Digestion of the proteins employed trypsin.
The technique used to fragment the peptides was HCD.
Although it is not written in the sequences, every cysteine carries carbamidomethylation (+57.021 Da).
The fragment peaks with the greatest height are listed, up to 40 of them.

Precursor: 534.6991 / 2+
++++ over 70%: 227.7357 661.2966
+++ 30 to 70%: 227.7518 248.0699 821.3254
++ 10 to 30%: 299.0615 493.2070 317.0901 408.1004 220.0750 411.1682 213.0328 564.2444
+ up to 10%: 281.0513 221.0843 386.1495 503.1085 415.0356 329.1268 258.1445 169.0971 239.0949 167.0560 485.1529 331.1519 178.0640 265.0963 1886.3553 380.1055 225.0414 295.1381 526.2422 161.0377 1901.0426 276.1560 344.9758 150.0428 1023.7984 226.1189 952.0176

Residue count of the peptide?
Residue count: 9.

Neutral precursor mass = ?
The expression (m/z − 1.00728) × 2 evaluates to 1067.384 Da.

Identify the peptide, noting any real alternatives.
SCCPAGCEK, 99%

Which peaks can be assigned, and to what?
y2 276.1560
y4 493.2070
y5 564.2444
y6 661.2966
y6++ 331.1519
y7 821.3254
y7++ 411.1682
b2 248.0699
b3 408.1004
y2-H2O 258.1445
a2 220.0750
a3 380.1055
int PA 169.0971
int PAG 226.1189
int CPA 329.1268
int CPAG 386.1495

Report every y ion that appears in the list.
y2, y4, y5, y6 and y7.

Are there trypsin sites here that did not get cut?
There are none.